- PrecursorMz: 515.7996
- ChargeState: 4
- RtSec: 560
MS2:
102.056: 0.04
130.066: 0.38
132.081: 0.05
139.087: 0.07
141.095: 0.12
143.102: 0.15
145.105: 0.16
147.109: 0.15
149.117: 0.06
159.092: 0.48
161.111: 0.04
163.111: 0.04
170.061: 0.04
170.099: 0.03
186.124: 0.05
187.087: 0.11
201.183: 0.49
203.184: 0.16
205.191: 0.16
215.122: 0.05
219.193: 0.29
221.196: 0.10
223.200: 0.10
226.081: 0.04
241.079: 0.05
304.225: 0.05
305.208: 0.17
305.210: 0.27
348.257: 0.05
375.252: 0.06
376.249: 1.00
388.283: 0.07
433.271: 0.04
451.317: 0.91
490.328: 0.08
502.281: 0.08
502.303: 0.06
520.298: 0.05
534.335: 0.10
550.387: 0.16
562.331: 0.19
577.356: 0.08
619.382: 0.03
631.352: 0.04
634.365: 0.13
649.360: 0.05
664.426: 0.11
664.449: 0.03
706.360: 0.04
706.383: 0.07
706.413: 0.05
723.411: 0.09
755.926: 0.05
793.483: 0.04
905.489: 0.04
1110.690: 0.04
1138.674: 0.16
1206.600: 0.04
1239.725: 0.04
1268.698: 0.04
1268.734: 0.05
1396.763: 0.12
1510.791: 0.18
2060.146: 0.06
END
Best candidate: (itraq8)-AWSGK(itraq8)EENVK(itraq8), probability 99%
Theoretical neutral mass: 2059.1830 Da; Cleavages seen: 9 of 9; Measured neutral mass: 2059.169 Da; Stretches of unproven order: none
Labelled peaks: 451.317 y1 | 550.387 y2 | 664.426 y3 | 793.483 y4 | 706.413 y7++ | 376.249 b1 | 562.331 b2 | 649.360 b3 | 706.383 b4 | 1138.674 b5 | 634.365 b6++ | 1396.763 b7 | 1510.791 b8 | 905.489 y5-NH3 | 631.352 b3-H2O | 348.257 a1 | 534.335 a2 | 1110.690 a5 | 490.328 GK(itraq8) internal | 577.356 SGK(itraq8) internal | 102.056 Imm-E | 159.092 Imm-W | 305.210 whole tag

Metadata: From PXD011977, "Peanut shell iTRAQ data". This sample is of Arachis hypogaea origin. Sample details: run type: fraction series; material: shell; extract: high-pH reversed-phase peptide fraction; itraq channels: mixed treatment conditions. Proteins were proteolysed with trypsin. The measurements were made on TripleTOF 5600.